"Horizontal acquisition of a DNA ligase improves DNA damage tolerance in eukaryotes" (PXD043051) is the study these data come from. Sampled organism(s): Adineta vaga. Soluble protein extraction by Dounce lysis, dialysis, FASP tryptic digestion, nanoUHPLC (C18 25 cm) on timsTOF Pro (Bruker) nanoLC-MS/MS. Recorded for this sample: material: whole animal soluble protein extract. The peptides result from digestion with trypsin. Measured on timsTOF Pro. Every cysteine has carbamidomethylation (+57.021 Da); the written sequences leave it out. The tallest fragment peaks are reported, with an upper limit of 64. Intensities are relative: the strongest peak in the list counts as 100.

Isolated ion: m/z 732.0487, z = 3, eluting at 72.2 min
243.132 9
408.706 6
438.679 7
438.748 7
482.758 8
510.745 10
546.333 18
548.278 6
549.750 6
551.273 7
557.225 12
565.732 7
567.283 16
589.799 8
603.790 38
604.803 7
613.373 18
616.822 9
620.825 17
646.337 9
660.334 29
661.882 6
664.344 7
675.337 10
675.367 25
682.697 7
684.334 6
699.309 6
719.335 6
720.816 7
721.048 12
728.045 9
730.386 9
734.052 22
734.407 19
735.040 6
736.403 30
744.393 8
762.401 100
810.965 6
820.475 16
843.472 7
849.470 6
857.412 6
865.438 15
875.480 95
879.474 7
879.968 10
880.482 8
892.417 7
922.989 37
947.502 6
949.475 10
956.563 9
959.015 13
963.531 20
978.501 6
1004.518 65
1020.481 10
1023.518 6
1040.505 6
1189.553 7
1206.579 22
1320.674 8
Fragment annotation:
603.790: b10++
660.334: b11++
675.367: y6+
744.393: y7-H2O+
762.401: y7+
875.480: y8+
879.474: y15++
879.968: y15++ isotope
922.989: y16++
949.475: b8+
1004.518: y17++
1189.553: b10-NH3+
1206.579: b10+
ID: SVYSQDRLEQILSESIQAK
P(correct): 99%
Mods: none | Molecular formula: C94H156N26O34 | Calculated mass: 2193.1277 Da | Intensity explained: 47% | Bond coverage: 8 of 18 | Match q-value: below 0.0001 | Measured neutral mass: 2193.124 Da